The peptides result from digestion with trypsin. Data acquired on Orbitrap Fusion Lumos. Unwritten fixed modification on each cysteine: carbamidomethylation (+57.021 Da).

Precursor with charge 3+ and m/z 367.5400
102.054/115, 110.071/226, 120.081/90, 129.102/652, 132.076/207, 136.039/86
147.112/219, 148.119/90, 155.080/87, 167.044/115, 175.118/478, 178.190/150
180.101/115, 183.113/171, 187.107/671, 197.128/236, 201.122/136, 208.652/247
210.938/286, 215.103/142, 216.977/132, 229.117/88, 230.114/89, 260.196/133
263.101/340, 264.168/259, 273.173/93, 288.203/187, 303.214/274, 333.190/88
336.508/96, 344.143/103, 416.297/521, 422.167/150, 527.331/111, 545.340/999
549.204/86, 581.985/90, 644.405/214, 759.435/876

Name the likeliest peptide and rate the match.
NQVDVEIKR
ID confidence: 99%

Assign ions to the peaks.
imm. E at 102.05, y1 at 175.12, int. VD-CO at 187.11, int. VE-CO at 201.12, y3++ at 208.65, int. VD at 215.10, int. VE at 229.12, y4-H2O++ at 264.17, y4++ at 273.17, y2 at 303.21, int. DVE at 344.14, y3 at 416.30, y4-H2O at 527.33, y4 at 545.34, y5 at 644.41, y6 at 759.44

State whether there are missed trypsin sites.
The missed-cleavage count is 1, with no cut after K8.

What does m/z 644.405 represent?
The ion observed at m/z 644.405 is y5. It represents the last 5 residues (VEIKR), charge 1+.